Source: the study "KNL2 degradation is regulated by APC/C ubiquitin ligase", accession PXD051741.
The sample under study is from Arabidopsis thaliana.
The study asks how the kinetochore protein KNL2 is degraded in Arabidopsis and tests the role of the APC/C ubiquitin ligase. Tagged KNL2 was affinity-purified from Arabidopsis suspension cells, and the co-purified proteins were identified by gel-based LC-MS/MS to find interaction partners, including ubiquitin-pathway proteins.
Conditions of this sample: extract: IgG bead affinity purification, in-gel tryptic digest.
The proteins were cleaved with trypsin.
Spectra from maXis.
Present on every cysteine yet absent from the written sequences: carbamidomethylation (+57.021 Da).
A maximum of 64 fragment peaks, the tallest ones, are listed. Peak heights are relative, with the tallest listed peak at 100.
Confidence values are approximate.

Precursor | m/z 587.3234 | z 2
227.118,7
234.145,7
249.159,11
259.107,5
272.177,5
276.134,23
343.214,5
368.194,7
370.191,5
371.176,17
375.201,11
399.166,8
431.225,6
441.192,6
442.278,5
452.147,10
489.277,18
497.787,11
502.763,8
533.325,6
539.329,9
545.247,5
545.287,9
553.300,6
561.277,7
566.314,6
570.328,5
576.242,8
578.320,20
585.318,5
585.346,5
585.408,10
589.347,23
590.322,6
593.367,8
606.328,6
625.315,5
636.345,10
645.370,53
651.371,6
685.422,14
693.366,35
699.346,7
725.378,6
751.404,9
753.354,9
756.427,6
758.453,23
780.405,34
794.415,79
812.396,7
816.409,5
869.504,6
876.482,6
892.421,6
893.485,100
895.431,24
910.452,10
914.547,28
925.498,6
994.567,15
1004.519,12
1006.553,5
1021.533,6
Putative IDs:
1. QMGVLPYIPR 90%
PTMs: none; Intensity explained: 15%; Bond coverage: 3 of 9
Annotation:
227.118,7 [?]
234.145,7 [?]
249.159,11 [?]
259.107,5 [?]
272.177,5 [?]
276.134,23 [?]
343.214,5 [?]
368.194,7 [?]
370.191,5 [?]
371.176,17 [?]
375.201,11 [?]
399.166,8 [b(4)-NH3+]
431.225,6 [?]
441.192,6 [?]
442.278,5 [?]
452.147,10 [?]
489.277,18 [?]
497.787,11 [?]
502.763,8 [?]
533.325,6 [?]
539.329,9 [?]
545.247,5 [?]
545.287,9 [?]
553.300,6 [?]
561.277,7 [?]
566.314,6 [?]
570.328,5 [?]
576.242,8 [?]
578.320,20 [precursor-H2O++]
585.318,5 [?]
585.346,5 [?]
585.408,10 [?]
589.347,23 [?]
590.322,6 [?]
593.367,8 [?]
606.328,6 [?]
625.315,5 [?]
636.345,10 [?]
645.370,53 [y(5)+]
651.371,6 [?]
685.422,14 [?]
693.366,35 [?]
699.346,7 [?]
725.378,6 [?]
751.404,9 [?]
753.354,9 [?]
756.427,6 [?]
758.453,23 [y(6)+]
780.405,34 [?]
794.415,79 [?]
812.396,7 [?]
816.409,5 [?]
869.504,6 [?]
876.482,6 [?]
892.421,6 [?]
893.485,100 [?]
895.431,24 [?]
910.452,10 [?]
914.547,28 [y(8)+]
925.498,6 [?]
994.567,15 [?]
1004.519,12 [?]
1006.553,5 [?]
1021.533,6 [?]